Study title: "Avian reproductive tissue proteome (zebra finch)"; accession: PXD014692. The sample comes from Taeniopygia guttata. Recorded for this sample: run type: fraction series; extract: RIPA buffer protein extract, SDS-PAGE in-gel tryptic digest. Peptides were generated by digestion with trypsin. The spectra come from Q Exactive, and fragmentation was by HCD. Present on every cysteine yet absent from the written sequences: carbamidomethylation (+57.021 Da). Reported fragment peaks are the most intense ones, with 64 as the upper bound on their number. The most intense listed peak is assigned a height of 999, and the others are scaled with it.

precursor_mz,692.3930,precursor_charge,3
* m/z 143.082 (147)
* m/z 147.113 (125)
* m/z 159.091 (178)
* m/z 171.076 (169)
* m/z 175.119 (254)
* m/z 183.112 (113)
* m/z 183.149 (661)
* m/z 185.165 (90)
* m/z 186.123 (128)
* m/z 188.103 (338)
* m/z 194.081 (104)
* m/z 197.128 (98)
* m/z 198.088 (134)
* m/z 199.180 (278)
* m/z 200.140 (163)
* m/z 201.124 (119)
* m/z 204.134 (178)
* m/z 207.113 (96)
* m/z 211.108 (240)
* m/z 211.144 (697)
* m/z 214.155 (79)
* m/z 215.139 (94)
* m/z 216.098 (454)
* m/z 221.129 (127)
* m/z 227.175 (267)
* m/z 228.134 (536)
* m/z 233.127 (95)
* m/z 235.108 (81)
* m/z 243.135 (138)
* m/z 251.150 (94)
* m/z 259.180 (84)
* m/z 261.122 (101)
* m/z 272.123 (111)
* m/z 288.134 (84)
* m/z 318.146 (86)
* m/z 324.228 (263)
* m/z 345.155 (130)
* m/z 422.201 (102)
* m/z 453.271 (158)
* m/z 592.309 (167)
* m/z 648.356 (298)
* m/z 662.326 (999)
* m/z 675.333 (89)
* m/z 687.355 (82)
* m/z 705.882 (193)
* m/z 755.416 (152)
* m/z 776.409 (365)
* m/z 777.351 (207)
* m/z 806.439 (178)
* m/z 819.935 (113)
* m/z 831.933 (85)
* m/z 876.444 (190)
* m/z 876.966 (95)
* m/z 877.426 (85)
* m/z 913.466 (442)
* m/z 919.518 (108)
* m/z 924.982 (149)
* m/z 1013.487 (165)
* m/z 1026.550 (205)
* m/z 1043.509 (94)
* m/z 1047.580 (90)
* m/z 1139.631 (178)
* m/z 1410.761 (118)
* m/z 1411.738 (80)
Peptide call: LPILEVDGVIIHQSLAMAR
Reliability: confident
Error: -1.8 ppm
Bonds covered: 11 of 18
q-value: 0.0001
Source protein: Hematopoietic prostaglandin D synthase (HPGDS, H0YY59)
Organism: Taeniopygia guttata
Neutral mass: 2074.157 Da
Order not fixed by the main ion series: L1-P2, D7-V9, S14-A18
Fragment ions: 175.12 = y1, 183.15 = a2, 211.14 = b2, 272.12 = int. VDG, 324.23 = b3, 453.27 = int. PILE, 648.36 = y6, 705.88 = y13++, 755.42 = y14++, 776.41 = y7, 819.94 = y15++, 913.47 = y8, 1026.55 = y9, 1139.63 = y10, 1410.76 = y13